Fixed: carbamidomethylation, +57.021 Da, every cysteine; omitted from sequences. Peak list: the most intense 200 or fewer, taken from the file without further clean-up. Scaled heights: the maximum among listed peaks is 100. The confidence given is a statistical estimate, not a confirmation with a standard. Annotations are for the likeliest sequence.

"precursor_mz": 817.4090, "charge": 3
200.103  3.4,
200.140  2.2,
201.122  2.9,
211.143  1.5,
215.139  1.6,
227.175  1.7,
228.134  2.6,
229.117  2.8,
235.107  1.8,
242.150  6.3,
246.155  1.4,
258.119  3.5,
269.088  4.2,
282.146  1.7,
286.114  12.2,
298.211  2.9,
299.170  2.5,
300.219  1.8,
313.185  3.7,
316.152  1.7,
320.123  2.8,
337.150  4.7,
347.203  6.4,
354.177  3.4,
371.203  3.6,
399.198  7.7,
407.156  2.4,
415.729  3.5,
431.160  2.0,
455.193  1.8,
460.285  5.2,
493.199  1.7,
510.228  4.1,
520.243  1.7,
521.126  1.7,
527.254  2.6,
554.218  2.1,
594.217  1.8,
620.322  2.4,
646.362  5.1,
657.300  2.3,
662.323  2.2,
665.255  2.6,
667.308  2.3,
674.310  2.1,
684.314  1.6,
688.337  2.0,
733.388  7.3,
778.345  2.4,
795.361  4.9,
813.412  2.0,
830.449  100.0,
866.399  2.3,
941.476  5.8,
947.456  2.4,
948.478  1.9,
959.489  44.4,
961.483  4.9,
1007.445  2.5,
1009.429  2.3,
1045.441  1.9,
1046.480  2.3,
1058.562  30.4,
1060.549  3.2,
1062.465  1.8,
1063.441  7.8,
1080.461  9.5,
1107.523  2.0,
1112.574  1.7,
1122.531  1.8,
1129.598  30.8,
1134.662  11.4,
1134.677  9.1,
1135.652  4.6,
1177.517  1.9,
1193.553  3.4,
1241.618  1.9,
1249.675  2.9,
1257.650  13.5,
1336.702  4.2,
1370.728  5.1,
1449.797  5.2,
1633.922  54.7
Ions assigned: 246.155 y2 +AR, 347.203 y3 +T, 460.285 y4 +I, 646.362 y5 +W, 733.388 y6 +S, 830.449 y7 +P, 415.729 y7²⁺, 959.489 y8 +E, 1058.562 y9 +V, 1129.598 y10 +A, 1257.650 y11 +Q, 1370.728 y12 +L, 286.114 b3 +GNN, 399.198 b4 +I, 527.254 b5 +Q, 674.310 b6 +F, 1009.429 b9 +GDY, 1080.461 b10 +A, 1193.553 b11 +L, 813.412 y7-NH3, 941.476 y8-H2O, 1112.574 y10-NH3, 620.322 y11-H2O²⁺, 269.088 b3-NH3, 510.228 b5-NH3, 657.300 b6-NH3, 1062.465 b10-H2O, 1063.441 b10-NH3, 258.119 a3, 371.203 a4, 200.103 internal-QA, 200.140 internal-NI-CO, 201.122 internal-VE-CO, 215.139 internal-IT, 228.134 internal-NI, 229.117 internal-VE, 235.107 internal-YA, 242.150 internal-IQ, 299.170 internal-QAV, 313.185 internal-ALQ, 320.123 internal-FGD, 407.156 internal-GDYA
First choice: GNNIQFGDYALQAVEPSWITAR
How sure: confident, 99%
Mods: none; Chemical formula: C110H164N30O34; Calculated monoisotopic mass: 2449.2026 Da; Precursor mass error: +1.0 ppm; Explained intensity: 68%; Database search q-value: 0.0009; Protein match: Large ribosomal subunit protein uL16 (rplP, B1XJT2); Residues: 24-45; Precursor neutral mass: 2449.205 Da; Order taken from the database: G1-N3, G7-Y9, A21-R22

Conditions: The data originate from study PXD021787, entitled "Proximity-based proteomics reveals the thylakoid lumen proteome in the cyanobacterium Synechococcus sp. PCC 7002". Species listed for the study: Synechococcus sp. and Picosynechococcus sp. PCC 7002. Conditions of this sample: strain: PCC 7002; material: cells; medium: A+ medium, 37 °C, continuous light; treatment: biotin-phenol 2.5 mM 30 min then H2O2 10 mM 1 min (APEX2 labelling); extract: streptavidin enrichment of biotinylated proteins, on-bead trypsin digest. The digestion used trypsin. Source instrument: Q Exactive HF-X. The peak lists were processed by MaxQuant, which moves fragments of known charge to their 1+ m/z.